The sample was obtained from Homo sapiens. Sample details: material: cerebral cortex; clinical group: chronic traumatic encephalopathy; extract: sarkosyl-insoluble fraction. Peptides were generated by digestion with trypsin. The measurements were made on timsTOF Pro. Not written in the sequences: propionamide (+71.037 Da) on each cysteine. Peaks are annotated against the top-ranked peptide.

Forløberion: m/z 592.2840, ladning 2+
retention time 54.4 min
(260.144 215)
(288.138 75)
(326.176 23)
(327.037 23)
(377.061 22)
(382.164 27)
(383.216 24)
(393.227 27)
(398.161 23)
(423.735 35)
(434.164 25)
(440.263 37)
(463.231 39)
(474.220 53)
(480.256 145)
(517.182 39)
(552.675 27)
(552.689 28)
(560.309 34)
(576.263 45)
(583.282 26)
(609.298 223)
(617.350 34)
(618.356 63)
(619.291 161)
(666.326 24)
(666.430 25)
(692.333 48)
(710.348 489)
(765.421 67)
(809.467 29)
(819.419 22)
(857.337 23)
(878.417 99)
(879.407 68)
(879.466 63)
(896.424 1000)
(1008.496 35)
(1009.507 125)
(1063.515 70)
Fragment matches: y3 = 393.23 | y4 = 480.26 | y5 = 609.30 | y6 = 710.35 | y7 = 896.42 | y8 = 1009.51 | b2 = 288.14 | b3 = 474.22 | y4-NH3 = 463.23 | y6-H2O = 692.33 | y7-H2O = 878.42 | y7-NH3 = 879.41 | a2 = 260.14 | precursor-H2O²⁺ = 583.28
Sequence: CIWTESAFR, 99%
PTMs: only the fixed ones | Mass error: +3.6 ppm | Bonds covered: 6 of 8 | Protein match: Large ribosomal subunit protein uL4 (RPL4, P36578) | Location: 250-258 | Peptide ends: one end was not made by the enzyme | Stretches of unproven order: A7-R9